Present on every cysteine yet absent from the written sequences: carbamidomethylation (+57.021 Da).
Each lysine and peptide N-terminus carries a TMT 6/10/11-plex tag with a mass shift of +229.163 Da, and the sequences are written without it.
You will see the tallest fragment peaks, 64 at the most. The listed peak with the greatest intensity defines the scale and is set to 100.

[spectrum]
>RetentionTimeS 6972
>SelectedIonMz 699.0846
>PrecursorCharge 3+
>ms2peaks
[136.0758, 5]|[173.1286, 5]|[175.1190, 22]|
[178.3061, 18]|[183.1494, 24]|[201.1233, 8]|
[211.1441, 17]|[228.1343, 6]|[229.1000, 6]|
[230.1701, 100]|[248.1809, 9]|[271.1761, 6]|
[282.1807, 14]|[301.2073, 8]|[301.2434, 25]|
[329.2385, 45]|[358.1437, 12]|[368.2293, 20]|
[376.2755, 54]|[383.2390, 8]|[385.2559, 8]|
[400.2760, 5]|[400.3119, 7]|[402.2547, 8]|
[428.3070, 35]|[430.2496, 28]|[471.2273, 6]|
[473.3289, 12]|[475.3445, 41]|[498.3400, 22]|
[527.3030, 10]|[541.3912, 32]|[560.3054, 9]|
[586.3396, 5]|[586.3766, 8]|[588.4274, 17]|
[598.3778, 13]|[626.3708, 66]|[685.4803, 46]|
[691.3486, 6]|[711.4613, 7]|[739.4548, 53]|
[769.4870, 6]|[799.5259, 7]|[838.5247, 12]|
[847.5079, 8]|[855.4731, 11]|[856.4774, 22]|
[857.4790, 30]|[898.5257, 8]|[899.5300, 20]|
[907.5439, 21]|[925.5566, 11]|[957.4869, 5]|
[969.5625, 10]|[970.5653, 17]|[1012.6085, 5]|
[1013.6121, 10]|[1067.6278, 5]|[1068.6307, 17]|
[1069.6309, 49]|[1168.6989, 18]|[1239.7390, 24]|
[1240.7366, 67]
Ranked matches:
#1 AEPVIVSLEENPLVK | very high, 99%
Formula: C90[13C]8H165N19[15N]2O28
Error: -1.1 ppm
Share of listed intensity explained: 41%
Cleavages seen: 12 of 14
Source protein: Sodium/myo-inositol cotransporter 2 (Slc5a11, Q8K0E3)
Position in protein: 637-651
Neutral mass: 2094.232 Da
Interpreted peaks: {"whole tag": 230.17, "b(1)": 301.21, "y(1)": 376.28, "a(2)": 402.25, "b(2)": 430.25, "y(2)": 475.34, "b(3)": 527.30, "y(3)": 588.43, "a(4)": 598.38, "b(4)": 626.37, "y(4)": 685.48, "a(5)": 711.46, "b(5)": 739.45, "y(5)": 799.53, "b(6)": 838.52, "b(7)-H2O": 907.54, "b(7)": 925.56}
Looks chimeric with: VVLPMELPIR, charge 2, m/z 698.43; its peaks: y(1) 175.12, y(3) 385.26, b(2) 428.31, y(4) 498.34, b(3) 541.39, b(5) 769.49, y(7) 855.47, b(6) 898.53, y(9) 1067.63

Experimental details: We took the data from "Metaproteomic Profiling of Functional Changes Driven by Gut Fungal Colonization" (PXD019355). In terms of species, the sample is from Mus musculus. Recorded for this sample: material: jejunal tissue. Proteolysis was carried out with trypsin. Instrument: Orbitrap Fusion Lumos (fragmentation by HCD).